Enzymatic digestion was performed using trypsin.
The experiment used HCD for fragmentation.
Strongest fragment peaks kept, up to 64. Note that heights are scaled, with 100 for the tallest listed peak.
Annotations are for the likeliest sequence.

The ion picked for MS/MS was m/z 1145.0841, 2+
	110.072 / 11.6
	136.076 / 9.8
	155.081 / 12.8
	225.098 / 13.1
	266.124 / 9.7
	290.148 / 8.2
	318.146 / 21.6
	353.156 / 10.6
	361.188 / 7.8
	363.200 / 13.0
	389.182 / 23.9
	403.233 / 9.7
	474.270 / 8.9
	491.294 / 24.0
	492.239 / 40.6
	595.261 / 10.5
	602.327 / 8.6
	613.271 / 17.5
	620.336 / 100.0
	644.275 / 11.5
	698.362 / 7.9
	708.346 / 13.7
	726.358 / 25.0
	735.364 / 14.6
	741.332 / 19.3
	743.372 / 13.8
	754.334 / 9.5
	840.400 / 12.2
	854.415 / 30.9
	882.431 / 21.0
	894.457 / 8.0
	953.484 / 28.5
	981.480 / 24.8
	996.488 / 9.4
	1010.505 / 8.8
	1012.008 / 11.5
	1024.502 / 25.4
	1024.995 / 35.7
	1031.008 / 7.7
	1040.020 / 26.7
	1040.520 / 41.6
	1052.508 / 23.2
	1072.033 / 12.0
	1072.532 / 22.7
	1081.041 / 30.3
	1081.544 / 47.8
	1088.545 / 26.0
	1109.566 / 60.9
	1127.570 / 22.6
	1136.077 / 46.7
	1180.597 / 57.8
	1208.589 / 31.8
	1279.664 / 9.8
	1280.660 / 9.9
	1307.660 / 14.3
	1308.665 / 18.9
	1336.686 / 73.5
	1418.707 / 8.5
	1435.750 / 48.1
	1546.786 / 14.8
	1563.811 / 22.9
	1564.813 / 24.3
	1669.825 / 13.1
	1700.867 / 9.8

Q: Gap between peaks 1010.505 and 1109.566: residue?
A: Peak-to-peak difference 99.061; matches valine (V), residue mass 99.068.

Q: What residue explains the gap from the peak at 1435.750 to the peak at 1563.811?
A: A gap of 128.061 fits glutamine (Q), residue mass 128.059.

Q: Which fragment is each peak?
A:
  620.336 y(5)
  1336.686 y(13)
  1109.566 b(11)
  1180.597 b(12)
  1435.750 y(14)
  1136.077 prec-H2O++
  1040.520 y(20)++ 13C
  854.415 b(8)
  953.484 b(9)
  1040.020 y(20)++
  1088.545 y(21)++
  726.358 b(7)
  1564.813 y(15) 13C
  491.294 y(4)
  389.182 PGYA internal
  1563.811 y(15)
  1072.532 b(21)++ 13C
  318.146 PGY internal
  882.431 y(7)
  1308.665 b(14)
  613.271 PGYASH internal
  1546.786 y(15)-NH3
  735.364 y(6)
  708.346 b(7)-H2O
  1669.825 b(17)
  225.098 SH internal
  155.081 PG internal
  1072.033 b(21)++
  110.072 immonium H
  353.156 SHQ internal
  1280.660 y(12) 13C
  136.076 immonium Y
  1700.867 y(16)
  1279.664 y(12)
  266.124 HQ internal
  474.270 y(4)-NH3
  1010.505 b(10)
  602.327 y(5)-H2O
  894.457 y(17)++
  698.362 a(7)
  1031.008 y(20)-H2O++

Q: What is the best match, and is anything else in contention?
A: LPGYASHQVGVAGAVFDESTRK [99%]

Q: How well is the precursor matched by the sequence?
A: The mass error is -0.6 ppm, as the calculated m/z is 1145.0847.